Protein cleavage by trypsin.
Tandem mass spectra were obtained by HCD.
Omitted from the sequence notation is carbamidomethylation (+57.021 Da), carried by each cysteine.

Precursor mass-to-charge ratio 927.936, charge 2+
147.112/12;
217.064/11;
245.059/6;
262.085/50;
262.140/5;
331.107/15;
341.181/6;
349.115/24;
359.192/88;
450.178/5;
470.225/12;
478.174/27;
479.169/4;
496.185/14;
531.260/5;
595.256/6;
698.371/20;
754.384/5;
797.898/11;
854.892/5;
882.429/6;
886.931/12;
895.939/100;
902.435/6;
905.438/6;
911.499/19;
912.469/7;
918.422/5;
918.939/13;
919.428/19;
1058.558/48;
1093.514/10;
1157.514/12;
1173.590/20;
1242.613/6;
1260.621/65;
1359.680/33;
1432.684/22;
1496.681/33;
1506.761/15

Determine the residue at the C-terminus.
Lysine (K).

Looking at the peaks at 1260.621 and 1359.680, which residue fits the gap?
The spacing of 99.059 matches valine (V), whose residue mass is 99.068.

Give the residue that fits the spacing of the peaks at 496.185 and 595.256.
Here the gap is 99.071, a match for valine (V) with its residue mass of 99.068.

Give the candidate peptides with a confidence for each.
{"M[+15.9949]NSFVSDFGRPLEPDK": 0.99}

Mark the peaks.
m/z 147.112: y1
m/z 262.140: y2
m/z 359.192: y3
m/z 698.371: y6
m/z 911.499: y8
m/z 1058.558: y9
m/z 1173.590: y10
m/z 1260.621: y11
m/z 1359.680: y12
m/z 1506.761: y13
m/z 262.085: b2
m/z 349.115: b3
m/z 496.185: b4
m/z 595.256: b5
m/z 1157.514: b10
m/z 1496.681: b13
m/z 854.892: b15^2+
m/z 341.181: y3-H2O
m/z 470.225: y4-H2O
m/z 1242.613: y11-H2O
m/z 245.059: b2-NH3
m/z 331.107: b3-H2O
m/z 478.174: b4-H2O
m/z 1432.684: b13-CH4SO
m/z 895.939: prec-CH4SO^2+
m/z 918.939: prec-H2O^2+
m/z 919.428: prec-NH3^2+

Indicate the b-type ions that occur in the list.
b2, b3, b4, b5, b10, b13 and b15.